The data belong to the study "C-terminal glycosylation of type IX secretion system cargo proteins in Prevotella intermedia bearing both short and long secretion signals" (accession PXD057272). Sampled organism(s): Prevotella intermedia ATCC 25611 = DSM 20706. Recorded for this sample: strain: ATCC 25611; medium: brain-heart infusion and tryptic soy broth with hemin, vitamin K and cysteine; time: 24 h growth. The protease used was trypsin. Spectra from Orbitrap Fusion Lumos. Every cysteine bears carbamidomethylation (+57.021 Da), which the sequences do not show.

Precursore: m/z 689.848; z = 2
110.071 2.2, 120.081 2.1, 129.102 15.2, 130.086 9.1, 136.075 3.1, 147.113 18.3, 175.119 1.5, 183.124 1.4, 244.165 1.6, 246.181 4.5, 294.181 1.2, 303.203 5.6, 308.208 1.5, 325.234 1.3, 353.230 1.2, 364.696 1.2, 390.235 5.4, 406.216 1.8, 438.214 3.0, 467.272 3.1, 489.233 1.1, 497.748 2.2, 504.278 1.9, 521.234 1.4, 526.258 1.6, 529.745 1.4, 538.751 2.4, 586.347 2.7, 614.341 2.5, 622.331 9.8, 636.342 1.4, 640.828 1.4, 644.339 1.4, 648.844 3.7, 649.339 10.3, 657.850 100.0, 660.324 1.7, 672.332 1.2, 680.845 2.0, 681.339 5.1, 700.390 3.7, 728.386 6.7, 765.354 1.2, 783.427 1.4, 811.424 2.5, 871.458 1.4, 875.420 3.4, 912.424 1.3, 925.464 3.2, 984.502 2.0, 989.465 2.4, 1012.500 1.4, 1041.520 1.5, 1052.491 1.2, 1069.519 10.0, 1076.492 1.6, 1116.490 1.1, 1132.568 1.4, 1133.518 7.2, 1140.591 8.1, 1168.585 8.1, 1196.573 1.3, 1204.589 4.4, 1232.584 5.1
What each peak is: 147.113 = y1, 246.181 = y2, 303.203 = y3, 390.235 = y4, 504.278 = y5, 765.354 = y7, 912.424 = y8, 1196.573 = y11, 183.124 = b1, 353.230 = b3, 467.272 = b4, 614.341 = b5, 728.386 = b6, 364.696 = b6 2+, 875.420 = b7, 438.214 = b7 2+, 989.465 = b8, 1076.492 = b9, 538.751 = b9 2+, 1133.518 = b10, 1232.584 = b11, 129.102 = y1-H2O, 130.086 = y1-NH3, 1132.568 = y11-CH4SO, 811.424 = b7-CH4SO, 925.464 = b8-CH4SO, 1012.500 = b9-CH4SO, 529.745 = b9-H2O 2+, 1069.519 = b10-CH4SO, 1116.490 = b10-NH3, 1168.585 = b11-CH4SO, 325.234 = a3, 586.347 = a5, 700.390 = a6, 1204.589 = a11, 657.850 = precursor-CH4SO 2+, 680.845 = precursor-H2O 2+, 681.339 = precursor-NH3 2+, 120.081 = imm(F)
Match: [+26.0157]-RGINFNM[+15.9949]NSGVK - 0.85
Modifications: an acetaldehyde adduct on the N-terminus and oxidation on M7
Monoisotopic mass: 1377.6823 Da
Backbone bonds with an ion: 10 of 11
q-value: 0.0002